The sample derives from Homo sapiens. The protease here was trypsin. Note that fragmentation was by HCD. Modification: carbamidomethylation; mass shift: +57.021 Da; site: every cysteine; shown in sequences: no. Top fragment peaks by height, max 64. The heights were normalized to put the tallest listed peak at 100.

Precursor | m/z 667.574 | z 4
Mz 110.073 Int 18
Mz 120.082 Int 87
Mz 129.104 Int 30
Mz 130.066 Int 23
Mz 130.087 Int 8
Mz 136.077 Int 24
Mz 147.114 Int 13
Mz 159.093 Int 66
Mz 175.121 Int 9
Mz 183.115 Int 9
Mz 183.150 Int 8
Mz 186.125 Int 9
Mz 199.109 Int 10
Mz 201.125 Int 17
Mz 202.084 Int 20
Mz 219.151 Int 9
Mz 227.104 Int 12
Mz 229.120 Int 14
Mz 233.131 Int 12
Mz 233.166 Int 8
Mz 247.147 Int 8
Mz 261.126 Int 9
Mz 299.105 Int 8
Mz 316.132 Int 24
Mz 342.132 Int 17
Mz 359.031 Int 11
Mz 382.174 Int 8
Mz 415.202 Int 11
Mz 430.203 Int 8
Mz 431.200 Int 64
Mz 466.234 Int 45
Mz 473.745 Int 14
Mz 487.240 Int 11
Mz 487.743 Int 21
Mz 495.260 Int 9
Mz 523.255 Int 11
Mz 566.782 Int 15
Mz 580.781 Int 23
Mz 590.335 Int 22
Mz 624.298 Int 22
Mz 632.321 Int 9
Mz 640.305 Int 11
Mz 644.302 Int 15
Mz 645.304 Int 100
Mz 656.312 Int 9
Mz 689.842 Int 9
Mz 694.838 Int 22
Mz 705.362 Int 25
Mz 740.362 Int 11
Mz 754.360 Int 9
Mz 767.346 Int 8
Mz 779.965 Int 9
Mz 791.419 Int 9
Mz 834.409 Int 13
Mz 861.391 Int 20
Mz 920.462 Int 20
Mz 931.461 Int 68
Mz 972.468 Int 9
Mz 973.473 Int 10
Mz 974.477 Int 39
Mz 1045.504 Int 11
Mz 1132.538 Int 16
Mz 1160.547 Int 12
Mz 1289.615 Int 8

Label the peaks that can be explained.
| m/z | ion |
|---|---|
| 110.07 | immonium H |
| 120.08 | immonium F |
| 129.10 | y1-H2O+ |
| 130.09 | y1-NH3+ |
| 147.11 | y1+ |
| 159.09 | immonium W |
| 201.13 | int(DL-CO) |
| 202.08 | int(SN) |
| 219.15 | int(VF-CO) |
| 227.10 | b2-H2O+ |
| 229.12 | int(DL) |
| 247.15 | int(VF) |
| 316.13 | int(WE) |
| 342.13 | int(PED) |
| 382.17 | b3+ |
| 415.20 | int(DLW) |
| 431.20 | b7++ |
| 466.23 | y7++ |
| 487.74 | b8++ |
| 495.26 | b4+ |
| 523.26 | y8++ |
| 580.78 | b9++ |
| 590.34 | y4+ |
| 632.32 | b5+ |
| 640.31 | y10++ |
| 645.30 | b10++ |
| 656.31 | int(PEDWK) |
| 689.84 | y11++ |
| 694.84 | b11++ |
| 705.36 | y5+ |
| 754.36 | y12++ |
| 834.41 | y6+ |
| 861.39 | b7+ |
| 931.46 | y7+ |
| 974.48 | b8+ |
| 1045.50 | y8+ |
| 1132.54 | y9+ |
| 1160.55 | b9+ |

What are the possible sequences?
[Acetyl]-TTHLHNDLWEVFSNPEDWKEK
Confidence: confident, 99%
Alternative assignments: -

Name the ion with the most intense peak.
The identity of the m/z 645.304 peak is b10++: the first 10 residues (TTHLHNDLWE), charge 2+.

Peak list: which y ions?
y1, y4, y5, y6, y7, y8, y9, y10, y11 and y12.

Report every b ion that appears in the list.
b3, b4, b5, b7, b8, b9, b10 and b11.

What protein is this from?
Procollagen-lysine,2-oxoglutarate 5-dioxygenase 1 (PLOD1, Q02809), residues 513 to 533.